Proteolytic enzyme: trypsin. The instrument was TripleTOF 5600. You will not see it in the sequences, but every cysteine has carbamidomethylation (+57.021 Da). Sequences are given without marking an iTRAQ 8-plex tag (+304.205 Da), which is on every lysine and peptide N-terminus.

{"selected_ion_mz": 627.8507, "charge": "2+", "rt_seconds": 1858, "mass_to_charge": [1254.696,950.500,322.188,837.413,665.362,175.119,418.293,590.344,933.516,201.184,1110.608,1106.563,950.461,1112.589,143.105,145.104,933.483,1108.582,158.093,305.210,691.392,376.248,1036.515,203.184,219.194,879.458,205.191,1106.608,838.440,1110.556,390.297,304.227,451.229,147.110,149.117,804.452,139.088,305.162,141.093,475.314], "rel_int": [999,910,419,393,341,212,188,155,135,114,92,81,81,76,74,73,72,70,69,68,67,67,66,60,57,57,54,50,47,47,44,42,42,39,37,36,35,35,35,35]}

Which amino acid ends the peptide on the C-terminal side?
R = arginine.

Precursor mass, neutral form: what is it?
M = (m/z − 1.00728) × 2 = 1253.687 Da.

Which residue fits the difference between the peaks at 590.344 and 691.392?
The separation is 101.048, consistent with threonine (T) at residue mass 101.048.

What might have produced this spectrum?
- IGDTIEFR: confident

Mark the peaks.
158.093	y1-NH3
175.119	y1
305.162	y2-NH3
305.210	tag ion
322.188	y2
390.297	a1
418.293	b1
451.229	y3
475.314	b2
590.344	b3
665.362	y5
691.392	b4
837.413	y7
933.516	b6
1254.696	precursor

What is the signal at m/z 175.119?
m/z 175.119 is due to y1, that is, the last residue (R), charge 1+.

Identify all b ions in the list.
b1, b2, b3, b4 and b6.

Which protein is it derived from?
NADH-cytochrome b5 reductase (CYB5R3, A0A1W7GKK0), residues 113 to 120; it is shared, with other genes numbering 1.